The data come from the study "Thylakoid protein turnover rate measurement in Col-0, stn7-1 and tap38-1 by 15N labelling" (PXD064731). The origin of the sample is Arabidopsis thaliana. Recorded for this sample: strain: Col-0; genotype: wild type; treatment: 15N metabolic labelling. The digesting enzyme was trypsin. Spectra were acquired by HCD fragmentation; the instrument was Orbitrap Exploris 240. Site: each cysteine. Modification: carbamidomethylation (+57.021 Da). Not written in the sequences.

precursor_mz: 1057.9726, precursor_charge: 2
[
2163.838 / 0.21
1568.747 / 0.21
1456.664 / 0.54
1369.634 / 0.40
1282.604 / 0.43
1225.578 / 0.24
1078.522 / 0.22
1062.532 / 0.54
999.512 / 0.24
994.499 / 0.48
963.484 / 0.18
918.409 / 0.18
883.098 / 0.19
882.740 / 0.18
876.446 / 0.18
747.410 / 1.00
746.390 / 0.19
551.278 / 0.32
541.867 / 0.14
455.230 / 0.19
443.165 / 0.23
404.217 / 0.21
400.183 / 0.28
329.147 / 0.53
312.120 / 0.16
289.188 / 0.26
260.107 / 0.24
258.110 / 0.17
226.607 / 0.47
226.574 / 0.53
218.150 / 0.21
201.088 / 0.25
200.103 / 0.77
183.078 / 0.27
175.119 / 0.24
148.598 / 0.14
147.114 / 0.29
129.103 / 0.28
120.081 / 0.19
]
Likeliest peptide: AQEAMQSSGFDSEPVFN[+0.9840]AAK
How sure: 99%
Calculated monoisotopic mass: 2113.9262 Da
Precursor mass error: +2.1 ppm
Bond coverage: 16 of 19
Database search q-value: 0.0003
Matched peaks: y1 (147.114), y2 (218.150), y3 (289.188), y4 (404.217), y5 (551.278), y7 (747.410), y8 (876.446), y9 (963.484), y10 (1078.522), y11 (1225.578), y12 (1282.604), y13 (1369.634), y14 (1456.664), b2 (200.103), b3 (329.147), b4 (400.183), y1-H2O (129.103), b2-NH3 (183.078), b3-NH3 (312.120), internal-EA (201.088), internal-QE (258.110), internal-MQ (260.107), immonium F (120.081)